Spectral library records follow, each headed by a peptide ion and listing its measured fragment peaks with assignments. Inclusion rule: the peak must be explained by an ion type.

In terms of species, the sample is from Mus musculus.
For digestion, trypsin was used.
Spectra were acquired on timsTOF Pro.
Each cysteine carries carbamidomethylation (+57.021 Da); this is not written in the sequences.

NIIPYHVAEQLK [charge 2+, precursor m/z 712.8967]
200.139	241 a2
228.137	492 b2
341.219	526 b3
398.184	306 int(PYH)
497.249	212 int(PYHV)
517.301	142 y4
568.286	347 int(PYHVA)
588.338	608 y5
687.405	936 y6
697.330	414 int(PYHVAE)
738.391	123 b6
824.463	1155 y7
987.528	668 y8
1067.567	319 y9-NH3
1084.582	9999 y9
1165.616	232 b10
1197.663	3164 y10
Chance of being right: 0.99

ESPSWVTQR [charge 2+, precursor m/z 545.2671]
387.197	229 y3-NH3
404.224	1653 y3
503.294	3881 y4
569.231	412 b5-H2O
672.353	163 y5-NH3
689.372	4128 y5
758.392	328 y6-H2O
776.407	5571 y6
873.458	9999 y7
960.489	1051 y8
Chance of being right: 0.99

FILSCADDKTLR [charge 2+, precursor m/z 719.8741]
233.166	554 a2
261.160	636 b2
374.245	250 b3
389.251	228 y3
443.263	106 b4-H2O
517.345	865 y4
632.373	612 y5
747.399	1127 y6
818.437	1748 y7
978.468	2406 y8
1047.485	213 y9-H2O
1065.500	4514 y9
1178.583	6528 y10
1438.734	9999 parent
Chance of being right: 0.99

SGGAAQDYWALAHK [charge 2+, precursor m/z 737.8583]
266.162	1195 y2-H2O
284.173	1147 y2
316.162	1098 a5
344.156	2940 b5
355.210	2847 y3
468.296	2912 y4
472.216	2851 b6
539.330	5052 y5
587.244	1460 b7
725.410	5828 y6
750.309	1602 b8
888.473	7233 y7
936.380	1214 b9
1003.500	8586 y8
1007.427	1728 b10
1114.537	3412 y9-NH3
1131.557	8013 y9
1202.596	9999 y10
1273.634	1216 y11
1370.648	1910 y13-NH3
Chance of being right: 0.99